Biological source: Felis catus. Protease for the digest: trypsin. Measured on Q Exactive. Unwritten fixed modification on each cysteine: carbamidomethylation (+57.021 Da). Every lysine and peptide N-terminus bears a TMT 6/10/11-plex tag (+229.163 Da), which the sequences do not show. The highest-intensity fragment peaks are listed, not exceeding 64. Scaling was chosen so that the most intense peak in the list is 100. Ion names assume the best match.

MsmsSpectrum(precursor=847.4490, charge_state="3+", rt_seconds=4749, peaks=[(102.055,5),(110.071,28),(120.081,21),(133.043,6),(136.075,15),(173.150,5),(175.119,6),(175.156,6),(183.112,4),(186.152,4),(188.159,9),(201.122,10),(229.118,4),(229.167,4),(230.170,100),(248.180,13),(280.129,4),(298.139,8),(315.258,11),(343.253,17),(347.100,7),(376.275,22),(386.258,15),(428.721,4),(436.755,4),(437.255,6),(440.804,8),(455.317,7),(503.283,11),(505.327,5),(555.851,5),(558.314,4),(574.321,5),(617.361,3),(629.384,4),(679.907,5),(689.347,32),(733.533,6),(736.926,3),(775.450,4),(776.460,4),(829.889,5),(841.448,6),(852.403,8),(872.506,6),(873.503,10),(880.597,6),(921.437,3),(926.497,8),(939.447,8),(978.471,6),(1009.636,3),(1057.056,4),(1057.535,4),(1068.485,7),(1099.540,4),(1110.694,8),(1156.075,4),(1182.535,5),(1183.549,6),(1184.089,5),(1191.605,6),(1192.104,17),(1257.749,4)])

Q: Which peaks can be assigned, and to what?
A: 376.28 = y(1); 733.53 = y(2); 880.60 = y(3); 440.80 = y(3)++; 1009.64 = y(4); 505.33 = y(4)++; 1110.69 = y(5); 555.85 = y(5)++; 1257.75 = y(6); 629.38 = y(6)++; 679.91 = y(7)++; 736.93 = y(8)++; 926.50 = y(11)++; 1099.54 = y(14)++; 343.25 = b(1); 503.28 = b(2); 574.32 = b(3); 689.35 = b(4); 852.40 = b(5); 939.45 = b(6); 1068.49 = b(7); 1182.54 = b(8); 921.44 = b(6)-H2O; 315.26 = a(1); 841.45 = p-H2O+++; 347.10 = int. CAD; 102.06 = immonium E; 120.08 = immonium F; 133.04 = immonium C(cam); 136.08 = immonium Y; 230.17 = intact tag; 1183.55 = b(8) 13C

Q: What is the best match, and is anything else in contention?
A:
  LCADYSENTFTEFKK (prob. 0.99)

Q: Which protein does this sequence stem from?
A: Vitamin D-binding protein (GC, A0ABI7XRM3), residues 406 to 420.

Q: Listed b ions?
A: b1, b2, b3, b4, b5, b6, b7 and b8.

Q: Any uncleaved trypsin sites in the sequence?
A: The count is 1, after K14.